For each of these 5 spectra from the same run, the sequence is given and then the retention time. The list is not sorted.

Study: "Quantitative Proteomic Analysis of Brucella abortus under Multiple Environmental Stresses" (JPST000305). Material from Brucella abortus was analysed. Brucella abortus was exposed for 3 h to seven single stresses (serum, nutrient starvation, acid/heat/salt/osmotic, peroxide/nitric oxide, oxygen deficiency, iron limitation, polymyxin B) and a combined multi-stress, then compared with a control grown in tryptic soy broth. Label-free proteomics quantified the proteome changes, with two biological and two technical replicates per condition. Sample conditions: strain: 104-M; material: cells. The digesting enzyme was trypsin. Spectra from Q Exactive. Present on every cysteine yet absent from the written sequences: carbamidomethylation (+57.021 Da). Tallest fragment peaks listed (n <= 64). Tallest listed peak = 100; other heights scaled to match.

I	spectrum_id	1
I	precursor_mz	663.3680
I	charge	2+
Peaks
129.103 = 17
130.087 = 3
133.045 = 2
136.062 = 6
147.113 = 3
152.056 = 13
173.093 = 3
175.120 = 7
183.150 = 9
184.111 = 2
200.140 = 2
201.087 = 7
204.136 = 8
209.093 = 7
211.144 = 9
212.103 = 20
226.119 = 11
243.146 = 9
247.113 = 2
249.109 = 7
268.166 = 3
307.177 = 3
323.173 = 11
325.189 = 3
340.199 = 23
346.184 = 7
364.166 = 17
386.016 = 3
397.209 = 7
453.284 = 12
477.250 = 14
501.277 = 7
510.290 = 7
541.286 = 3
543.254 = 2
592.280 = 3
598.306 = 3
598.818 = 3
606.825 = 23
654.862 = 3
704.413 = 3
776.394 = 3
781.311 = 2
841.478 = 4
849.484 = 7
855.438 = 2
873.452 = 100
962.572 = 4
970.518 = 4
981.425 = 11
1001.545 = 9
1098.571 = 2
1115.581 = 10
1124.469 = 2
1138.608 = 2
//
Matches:
* LPNKPLADICGK 99%
Fragment annotation: y1 (147.113) | y2 (204.136) | y3 (364.166) | y4 (477.250) | y5 (592.280) | y7 (776.394) | y8 (873.452) | y9 (1001.545) | y9^2 (501.277) | y10 (1115.581) | y11^2 (606.825) | b2 (211.144) | b3 (325.189) | b4 (453.284) | b8 (849.484) | b9 (962.572) | y1-H2O (129.103) | y1-NH3 (130.087) | y8-H2O (855.438) | y10-NH3 (1098.571) | y11-NH3^2 (598.306) | b3-H2O (307.177) | a2 (183.150) | parent-NH3^2 (654.862) | int(PN) (212.103) | int(NK) (243.146) | int(PNK) (340.199) | int(PLAD) (397.209) | int(PLADI) (510.290) | imm. C(cam) (133.045)
Elution time: 35.5 minutes

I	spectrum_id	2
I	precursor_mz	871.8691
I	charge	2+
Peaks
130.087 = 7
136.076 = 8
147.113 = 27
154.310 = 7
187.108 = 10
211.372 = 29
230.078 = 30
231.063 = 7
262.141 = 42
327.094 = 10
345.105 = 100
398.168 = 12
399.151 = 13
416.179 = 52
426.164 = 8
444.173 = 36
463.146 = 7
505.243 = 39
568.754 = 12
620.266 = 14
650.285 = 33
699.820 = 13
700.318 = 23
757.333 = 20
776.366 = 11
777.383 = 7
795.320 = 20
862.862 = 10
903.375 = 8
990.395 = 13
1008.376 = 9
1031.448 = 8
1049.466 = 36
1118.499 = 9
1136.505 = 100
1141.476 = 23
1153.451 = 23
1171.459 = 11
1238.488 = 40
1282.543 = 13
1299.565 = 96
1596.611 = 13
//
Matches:
* GGDDVYSGTDRN[Deamidated]GWDK 99%
Fragment annotation: y1 (147.113) | y2 (262.141) | y4 (505.243) | y5 (620.266) | y6 (776.366) | y9 (1049.466) | y10 (1136.505) | y10^2 (568.754) | y11 (1299.565) | y11^2 (650.285) | y12^2 (699.820) | y13^2 (757.333) | b3 (230.078) | b4 (345.105) | b5 (444.173) | b12 (1238.488) | b15 (1596.611) | y1-NH3 (130.087) | y9-H2O (1031.448) | y10-H2O (1118.499) | y11-NH3 (1282.543) | b4-H2O (327.094) | b5-H2O (426.164) | a5 (416.179) | parent-H2O^2 (862.862) | int(DD) (231.063) | imm. Y (136.076)
Elution time: 31.4 minutes

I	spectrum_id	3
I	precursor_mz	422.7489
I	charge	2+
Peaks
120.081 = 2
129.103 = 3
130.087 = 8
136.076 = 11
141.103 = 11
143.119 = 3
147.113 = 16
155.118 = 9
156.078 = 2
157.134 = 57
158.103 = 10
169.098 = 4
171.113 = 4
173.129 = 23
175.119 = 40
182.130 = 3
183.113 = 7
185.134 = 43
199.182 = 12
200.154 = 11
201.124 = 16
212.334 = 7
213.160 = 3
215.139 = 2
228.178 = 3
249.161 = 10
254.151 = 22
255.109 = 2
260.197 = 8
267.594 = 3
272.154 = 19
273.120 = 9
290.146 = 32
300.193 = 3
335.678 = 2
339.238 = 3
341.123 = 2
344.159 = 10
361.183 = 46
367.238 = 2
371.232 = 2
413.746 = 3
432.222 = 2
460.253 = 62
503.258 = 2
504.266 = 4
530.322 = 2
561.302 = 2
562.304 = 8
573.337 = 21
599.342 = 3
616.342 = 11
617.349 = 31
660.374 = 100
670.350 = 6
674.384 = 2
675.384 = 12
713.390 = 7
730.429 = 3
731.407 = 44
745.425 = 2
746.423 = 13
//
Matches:
* LASLVAN[Deamidated]R 99%
Fragment annotation: y1 (175.119) | y2 (290.146) | y3 (361.183) | y4 (460.253) | y5 (573.337) | y6 (660.374) | y7 (731.407) | y2-NH3 (273.120) | y3-NH3 (344.159) | y7-H2O (713.390) | b3-H2O (254.151) | b4-H2O (367.238) | a2 (157.134) | parent-H2O^2 (413.746) | int(VA-CO) (143.119) | int(VA) (171.113) | int(SL-CO) (173.129) | int(SL-H2O) (183.113) | int(SL) (201.124) | int(LV) (213.160) | int(SLV) (300.193) | int(ASLV) (371.232)
Elution time: 30.2 minutes

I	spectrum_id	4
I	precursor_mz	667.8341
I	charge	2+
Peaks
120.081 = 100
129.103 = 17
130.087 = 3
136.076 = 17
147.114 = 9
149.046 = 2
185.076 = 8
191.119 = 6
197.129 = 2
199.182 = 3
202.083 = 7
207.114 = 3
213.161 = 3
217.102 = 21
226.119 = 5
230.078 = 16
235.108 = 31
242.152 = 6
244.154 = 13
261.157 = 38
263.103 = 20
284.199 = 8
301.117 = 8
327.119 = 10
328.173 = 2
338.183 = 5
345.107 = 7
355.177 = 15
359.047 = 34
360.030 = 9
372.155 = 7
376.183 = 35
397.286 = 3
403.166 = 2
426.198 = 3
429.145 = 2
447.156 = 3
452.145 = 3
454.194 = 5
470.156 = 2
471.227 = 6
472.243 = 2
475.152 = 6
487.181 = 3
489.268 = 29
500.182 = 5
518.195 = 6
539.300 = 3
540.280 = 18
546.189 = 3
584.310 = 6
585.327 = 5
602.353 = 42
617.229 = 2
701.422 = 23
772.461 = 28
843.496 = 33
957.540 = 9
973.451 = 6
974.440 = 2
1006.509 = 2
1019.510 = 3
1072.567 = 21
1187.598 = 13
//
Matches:
* FDN[Deamidated]NAAVLIDNK 98%
Fragment annotation: y1 (147.114) | y2 (261.157) | y3 (376.183) | y4 (489.268) | y5 (602.353) | y6 (701.422) | y7 (772.461) | y8 (843.496) | y9 (957.540) | y10 (1072.567) | y11 (1187.598) | b2 (263.103) | y1-H2O (129.103) | y1-NH3 (130.087) | y4-NH3 (472.243) | y5-NH3 (585.327) | b4-NH3 (475.152) | b5-NH3 (546.189) | a2 (235.108) | int(N[Deamidated]N-CO) (202.083) | int(VL) (213.161) | int(N[Deamidated]N) (230.078) | int(AAV) (242.152) | int(AVL) (284.199) | int(N[Deamidated]NA) (301.117) | int(DN[Deamidated]N) (345.107) | int(N[Deamidated]NAA) (372.155) | imm. F (120.081)
Elution time: 44.6 minutes

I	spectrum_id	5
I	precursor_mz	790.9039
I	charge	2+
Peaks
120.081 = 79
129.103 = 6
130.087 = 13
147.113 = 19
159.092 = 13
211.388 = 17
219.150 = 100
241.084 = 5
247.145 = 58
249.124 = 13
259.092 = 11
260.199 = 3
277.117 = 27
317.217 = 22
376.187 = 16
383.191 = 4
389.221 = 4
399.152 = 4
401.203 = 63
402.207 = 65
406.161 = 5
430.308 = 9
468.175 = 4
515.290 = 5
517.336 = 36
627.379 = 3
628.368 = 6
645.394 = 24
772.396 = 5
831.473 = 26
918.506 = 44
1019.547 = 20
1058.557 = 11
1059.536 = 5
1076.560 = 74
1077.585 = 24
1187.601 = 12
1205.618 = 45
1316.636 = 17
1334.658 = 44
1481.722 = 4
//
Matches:
* VFEEGTSWQSLGLK 99%
Fragment annotation: y1 (147.113) | y2 (260.199) | y3 (317.217) | y4 (430.308) | y5 (517.336) | y6 (645.394) | y7 (831.473) | y8 (918.506) | y9 (1019.547) | y11 (1205.618) | y12 (1334.658) | y13 (1481.722) | b2 (247.145) | b3 (376.187) | y1-H2O (129.103) | y1-NH3 (130.087) | y6-H2O (627.379) | y6-NH3 (628.368) | y10-H2O (1058.557) | y11-H2O (1187.601) | a2 (219.150) | int(EE-H2O) (241.084) | int(FE-CO) (249.124) | int(EE) (259.092) | int(FE) (277.117) | int(FEE) (406.161) | imm. F (120.081) | imm. W (159.092)
Elution time: 59.0 minutes